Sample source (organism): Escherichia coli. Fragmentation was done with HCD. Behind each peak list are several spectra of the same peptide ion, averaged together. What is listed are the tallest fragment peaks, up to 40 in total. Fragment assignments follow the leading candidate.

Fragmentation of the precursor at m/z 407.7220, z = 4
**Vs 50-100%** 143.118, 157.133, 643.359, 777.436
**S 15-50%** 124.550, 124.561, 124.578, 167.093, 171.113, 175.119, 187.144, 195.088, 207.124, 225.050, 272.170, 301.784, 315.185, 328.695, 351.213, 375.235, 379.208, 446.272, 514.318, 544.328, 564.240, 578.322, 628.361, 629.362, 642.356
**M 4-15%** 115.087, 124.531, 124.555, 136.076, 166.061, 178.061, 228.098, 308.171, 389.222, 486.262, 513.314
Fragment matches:
777.44 → y7+
175.12 → y1+
446.27 → y4+
375.24 → y3+
578.32 → y11++
379.21 → y15++++
486.26 → y9++
308.17 → internal-IGH
389.22 → y7++
Candidates:
- NGSTIAIGHPHPATVR - 90%
Mods: none
Elemental formula: C70H114N24O21
Theoretical neutral mass: 1626.8590 Da
Bond coverage: 7 of 15
Organism: Escherichia coli